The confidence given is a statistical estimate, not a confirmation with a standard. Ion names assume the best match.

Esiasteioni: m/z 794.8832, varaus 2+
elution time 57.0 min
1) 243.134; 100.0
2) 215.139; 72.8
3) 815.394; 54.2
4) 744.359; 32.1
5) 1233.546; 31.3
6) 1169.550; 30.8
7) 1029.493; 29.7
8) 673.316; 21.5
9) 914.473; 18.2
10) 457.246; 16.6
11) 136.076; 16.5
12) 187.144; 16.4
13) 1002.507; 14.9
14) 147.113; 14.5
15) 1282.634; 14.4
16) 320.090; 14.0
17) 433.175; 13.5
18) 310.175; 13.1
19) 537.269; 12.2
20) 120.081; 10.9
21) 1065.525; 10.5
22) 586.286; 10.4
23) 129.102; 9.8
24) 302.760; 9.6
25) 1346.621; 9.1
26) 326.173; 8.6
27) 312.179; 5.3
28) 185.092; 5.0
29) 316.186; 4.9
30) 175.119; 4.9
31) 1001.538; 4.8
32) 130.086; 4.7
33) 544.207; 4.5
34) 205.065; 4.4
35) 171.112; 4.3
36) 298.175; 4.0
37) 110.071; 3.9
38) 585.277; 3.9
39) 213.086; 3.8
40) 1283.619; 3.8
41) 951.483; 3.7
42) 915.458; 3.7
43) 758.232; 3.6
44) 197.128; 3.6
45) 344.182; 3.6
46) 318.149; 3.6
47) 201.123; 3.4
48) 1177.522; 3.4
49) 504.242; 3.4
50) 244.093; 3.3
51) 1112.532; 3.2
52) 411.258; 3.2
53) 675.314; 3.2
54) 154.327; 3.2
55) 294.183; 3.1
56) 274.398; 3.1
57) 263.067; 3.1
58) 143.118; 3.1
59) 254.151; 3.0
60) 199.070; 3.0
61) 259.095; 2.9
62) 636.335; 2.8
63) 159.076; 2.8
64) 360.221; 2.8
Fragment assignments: y1 +K = 147.11; y2 +Y = 310.18; y3 +F = 457.25; y4 +E = 586.29; y5 +S = 673.32; y6 +A = 744.36; y7 +A = 815.39; y8 +V = 914.47; y9 +D = 1029.49; y11 +GM(ox) = 1233.55; y12 +I = 1346.62; b2 +IE = 243.13; b6 = 675.31; y1-18 = 129.10; y1-17 = 130.09; y10-64 = 1112.53; y11-64 = 1169.55; y12-64 = 1282.63; a2 = 215.14; IG-28 internal = 143.12; AS internal = 159.08; IG internal = 171.11; GM(ox) internal = 205.07; M(ox)D internal = 263.07; IGM(ox) internal = 318.15; GM(ox)D internal = 320.09; IGM(ox)D internal = 433.18; imm(F) = 120.08; imm(Y) = 136.08
ID: IEIGM(ox)DVAASEFYK [0.99]
Molecular formula: C71H109N15O24S | Monoisotopic mass: 1587.7491 Da | Intensity explained: 76% | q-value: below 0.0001 | Taxon: Drosophila melanogaster | Neutral mass: 1587.752 Da | Stretches of unproven order: I1-E2, G4-M5

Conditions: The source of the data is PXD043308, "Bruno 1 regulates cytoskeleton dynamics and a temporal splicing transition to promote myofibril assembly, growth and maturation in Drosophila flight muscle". This one is from Drosophila melanogaster. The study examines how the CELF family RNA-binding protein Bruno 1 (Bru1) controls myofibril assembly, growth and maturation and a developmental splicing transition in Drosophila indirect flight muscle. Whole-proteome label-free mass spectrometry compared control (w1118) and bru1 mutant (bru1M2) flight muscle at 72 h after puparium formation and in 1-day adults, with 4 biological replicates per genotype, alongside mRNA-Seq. Experimental condition: material: flight muscle. The protease here was trypsin. Mass spectrometer: Q Exactive HF. Fragmentation method: HCD.